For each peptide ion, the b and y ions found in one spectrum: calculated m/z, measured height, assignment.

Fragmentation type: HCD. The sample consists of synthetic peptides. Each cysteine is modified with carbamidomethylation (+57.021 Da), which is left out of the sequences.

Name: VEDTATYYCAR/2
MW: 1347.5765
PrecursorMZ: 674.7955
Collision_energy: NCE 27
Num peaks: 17
175.1190 4 y(1)
229.1183 53 b(2)
246.1561 4 y(2)
344.1452 25 b(3)
406.1867 16 y(3)
445.1929 13 b(4)
516.2300 8 b(5)
569.2501 42 y(4)
617.2777 4 b(6)
625.2614 2 y(10) 2+
732.3134 47 y(5)
780.3410 1 b(7)
833.3610 100 y(6)
904.3982 51 y(7)
1005.4459 31 y(8)
1120.4728 86 y(9)
1249.5154 13 y(10)

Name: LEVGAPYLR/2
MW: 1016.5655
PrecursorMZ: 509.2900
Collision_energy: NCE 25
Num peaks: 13
175.1190 2 y(1)
243.1339 92 b(2)
274.6632 4 y(4) 2+
310.1818 2 y(5) 2+
342.2024 9 b(3)
388.2267 12 y(7) 2+
399.2238 2 b(4)
470.2609 4 b(5)
548.3191 43 y(4)
619.3562 9 y(5)
676.3777 69 y(6)
775.4461 100 y(7)
904.4887 8 y(8)

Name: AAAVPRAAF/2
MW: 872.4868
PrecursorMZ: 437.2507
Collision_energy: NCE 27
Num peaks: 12
143.0815 46 b(2)
166.0863 6 y(1)
214.1186 75 b(3)
281.1608 15 y(5) 2+
313.1870 8 b(4)
330.6950 4 y(6) 2+
561.3143 100 y(5)
566.3409 1 b(6)
660.3828 12 y(6)
708.4152 2 b(8)
731.4199 34 y(7)
802.4570 2 y(8)

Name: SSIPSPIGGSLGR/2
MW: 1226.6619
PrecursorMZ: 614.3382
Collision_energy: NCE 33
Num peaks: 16
175.0713 5 b(2)
175.1190 2 y(1)
232.1404 1 y(2)
288.1554 2 b(3)
378.7218 85 y(8) 2+
422.2378 11 y(9) 2+
432.2565 1 y(4)
470.7642 46 y(10) 2+
489.2780 4 y(5)
527.3062 5 y(11) 2+
546.2994 36 y(6)
659.3835 8 y(7)
739.3985 1 b(8)
756.4363 48 y(8)
843.4683 19 y(9)
940.5211 100 y(10)

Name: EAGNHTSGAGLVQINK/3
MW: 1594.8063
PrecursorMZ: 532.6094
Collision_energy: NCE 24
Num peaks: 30
147.1128 5 y(1)
201.0870 3 b(2)
251.6528 4 y(4) 2+
261.1557 15 y(2)
301.1870 27 y(5) 2+
357.7291 10 y(6) 2+
374.2398 20 y(3)
386.2398 9 y(7) 2+
413.1779 2 b(9) 2+
421.7584 4 y(8) 2+
441.6887 4 b(10) 2+
450.2691 2 y(9) 2+
498.2307 6 b(11) 2+
502.2984 58 y(4)
547.7649 2 b(12) 2+
601.3668 100 y(5)
611.7942 3 b(13) 2+
612.8384 3 y(12) 2+
698.3706 21 y(14) 2+
714.4509 12 y(6)
733.8892 6 y(15) 2+
754.3115 2 b(8)
771.4723 33 y(7)
825.3486 4 b(9)
842.5094 3 y(8)
882.3701 14 b(10)
899.5309 4 y(9)
986.5629 2 y(10)
995.4541 8 b(11)
1094.5225 1 b(12)

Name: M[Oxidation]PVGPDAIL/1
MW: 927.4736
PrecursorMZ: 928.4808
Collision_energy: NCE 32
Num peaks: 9
245.0954 54 b(2)
344.1638 100 b(3)
401.1853 23 b(4)
528.3028 37 y(5)
585.3243 57 y(6)
613.2650 8 b(6)
684.3021 37 b(7)
781.4454 32 y(8)
797.3862 42 b(8)

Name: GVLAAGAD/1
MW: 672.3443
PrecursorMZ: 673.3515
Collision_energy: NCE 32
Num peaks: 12
134.0448 11 y(1)
205.0819 13 y(2)
262.1034 16 y(3)
270.1812 95 b(3)
333.1405 52 y(4)
341.2183 97 b(4)
404.1776 49 y(5)
412.2554 100 b(5)
469.2769 76 b(6)
517.2617 37 y(6)
540.3140 68 b(7)
616.3301 26 y(7)

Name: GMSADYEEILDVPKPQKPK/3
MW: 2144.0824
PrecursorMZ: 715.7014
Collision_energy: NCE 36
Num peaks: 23
147.1128 11 y(1)
189.0692 42 b(2)
244.1656 53 y(2)
276.1013 22 b(3)
372.2605 13 y(3)
411.7634 8 y(7) 2+
461.2976 7 y(8) 2+
518.8111 3 y(9) 2+
575.3531 7 y(10) 2+
597.3719 92 y(5)
631.8952 4 y(11) 2+
696.4165 7 y(12) 2+
725.4669 8 y(6)
760.9377 11 y(13) 2+
822.5196 100 y(7)
842.4694 3 y(14) 2+
899.9829 6 y(15) 2+
921.5880 33 y(8)
1036.6150 40 y(9)
1149.6990 47 y(10)
1262.7831 12 y(11)
1391.8257 11 y(12)
1520.8683 3 y(13)

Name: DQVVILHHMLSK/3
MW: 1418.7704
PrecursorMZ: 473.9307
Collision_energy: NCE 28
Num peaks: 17
147.1128 8 y(1)
234.1448 17 y(2)
244.0928 80 b(2)
308.1678 4 y(5) 2+
343.1612 13 b(3)
347.2289 6 y(3)
376.6972 19 y(6) 2+
433.2393 32 y(7) 2+
442.2296 3 b(4)
478.2694 8 y(4)
489.7813 60 y(8) 2+
539.3155 98 y(9) 2+
588.8497 100 y(10) 2+
615.3283 20 y(5)
752.3872 26 y(6)
865.4713 23 y(7)
978.5554 15 y(8)

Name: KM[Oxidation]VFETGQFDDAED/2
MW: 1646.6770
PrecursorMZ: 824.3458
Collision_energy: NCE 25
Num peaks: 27
134.0448 9 y(1)
263.0874 52 y(2)
276.1376 13 b(2)
334.1245 25 y(3)
375.2061 51 b(3)
469.2260 10 b(8) 2+
522.2745 49 b(4)
542.7603 10 b(9) 2+
564.1784 14 y(5)
600.2737 16 b(10) 2+
651.3171 81 b(5)
657.7872 99 b(11) 2+
693.3057 77 b(12) 2+
711.2468 35 y(6)
752.3647 61 b(6)
757.8270 66 b(13) 2+
809.3862 24 b(7)
839.3054 8 y(7)
896.3268 18 y(8)
937.4448 100 b(8)
997.3745 20 y(9)
1084.5132 46 b(9)
1126.4171 11 y(10)
1199.5402 28 b(10)
1273.4855 6 y(11)
1314.5671 29 b(11)
1385.6042 42 b(12)

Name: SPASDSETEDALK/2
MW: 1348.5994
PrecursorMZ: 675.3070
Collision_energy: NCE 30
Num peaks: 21
147.1128 17 y(1)
185.0921 63 b(2)
256.1292 48 b(3)
260.1969 9 y(2)
331.2340 15 y(3)
343.1612 12 b(4)
446.2609 9 y(4)
458.1881 15 b(5)
575.3035 7 y(5)
583.2646 2 y(11) 2+
631.7910 84 y(12) 2+
674.2628 2 b(7)
676.3512 19 y(6)
805.3938 13 y(7)
892.4258 40 y(8)
1007.4528 50 y(9)
1019.3800 6 b(10)
1090.4171 6 b(11)
1094.4847 100 y(10)
1165.5219 74 y(11)
1262.5747 2 y(12)

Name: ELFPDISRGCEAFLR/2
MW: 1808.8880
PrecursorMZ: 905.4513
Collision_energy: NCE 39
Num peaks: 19
175.1190 100 y(1)
243.1339 70 b(2)
288.2030 10 y(2)
390.2024 4 b(3)
435.2714 5 y(3)
504.7558 4 y(8) 2+
506.3085 36 y(4)
548.2719 11 y(9) 2+
604.8138 68 y(10) 2+
635.3511 6 y(5)
710.8537 14 y(12) 2+
784.3879 6 y(13) 2+
795.3818 9 y(6)
840.9299 12 y(14) 2+
852.4033 38 y(7)
1304.5940 9 b(11)
1375.6311 4 b(12)
1522.6995 4 b(13)
1635.7836 5 b(14)

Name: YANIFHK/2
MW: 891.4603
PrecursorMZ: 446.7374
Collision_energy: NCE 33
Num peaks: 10
147.1128 29 y(1)
235.1077 59 b(2)
284.1717 93 y(2)
329.6872 8 y(5) 2+
349.1506 26 b(3)
365.2057 11 y(6) 2+
431.2401 60 y(3)
544.3242 25 y(4)
658.3671 100 y(5)
729.4042 100 y(6)

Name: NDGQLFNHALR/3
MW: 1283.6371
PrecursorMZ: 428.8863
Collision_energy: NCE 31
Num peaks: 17
175.1190 34 y(1)
230.0771 29 b(2)
248.6532 36 y(4) 2+
287.0986 5 b(3)
288.2030 27 y(2)
305.6746 37 y(5) 2+
359.2401 70 y(3)
379.2088 100 y(6) 2+
415.1572 2 b(4)
435.7509 62 y(7) 2+
496.2990 62 y(4)
499.7802 5 y(8) 2+
528.2909 31 y(9) 2+
585.8044 13 y(10) 2+
610.3420 81 y(5)
757.4104 97 y(6)
870.4944 50 y(7)